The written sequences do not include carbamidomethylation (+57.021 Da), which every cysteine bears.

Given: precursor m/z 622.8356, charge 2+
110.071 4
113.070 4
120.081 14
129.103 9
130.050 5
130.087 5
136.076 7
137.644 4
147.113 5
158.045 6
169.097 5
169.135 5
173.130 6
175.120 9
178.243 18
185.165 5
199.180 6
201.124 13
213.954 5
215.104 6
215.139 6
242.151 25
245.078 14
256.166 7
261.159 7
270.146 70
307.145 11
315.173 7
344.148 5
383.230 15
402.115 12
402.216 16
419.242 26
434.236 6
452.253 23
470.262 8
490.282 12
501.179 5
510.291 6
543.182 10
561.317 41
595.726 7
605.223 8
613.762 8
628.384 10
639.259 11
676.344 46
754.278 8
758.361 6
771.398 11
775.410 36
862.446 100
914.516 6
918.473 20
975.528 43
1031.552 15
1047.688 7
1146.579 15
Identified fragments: 175.120 = y1 | 419.242 = y3 | 490.282 = y4 | 561.317 = y5 | 676.344 = y6 | 775.410 = y7 | 862.446 = y8 | 975.528 = y9 | 270.146 = b3 | 383.230 = b4 | 470.262 = b5 | 402.216 = y3-NH3 | 452.253 = b5-H2O | 242.151 = a3 | 169.097 = int(AP) | 173.130 = int(IS-CO) | 201.124 = int(IS) | 215.104 = int(VD) | 120.081 = imm F
First choice: [+27.9949]-GAIISVDAAPFR
Estimated confidence: fairly high, 85%
Not ruled out: none of these - very low, 15%
Molecular formula: C56H89N15O17
Monoisotopic mass: 1243.6561 Da
Precursor error: +0.4 ppm
Cleavages seen: 8 of 11
Organism: Caenorhabditis elegans
Precursor neutral mass: 1243.657 Da

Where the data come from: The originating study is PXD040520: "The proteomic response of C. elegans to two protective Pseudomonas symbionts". The origin of the sample is Caenorhabditis elegans. The sample: material: whole body; genotype: wild type; treatment: Escherichia coli OP50 (control); time: 12 h post L4 (young adult); medium: peptone-free medium plates. The protein sample was treated with trypsin for digestion. Mass spectrometer: Orbitrap Fusion Lumos. Fragmentation method: HCD.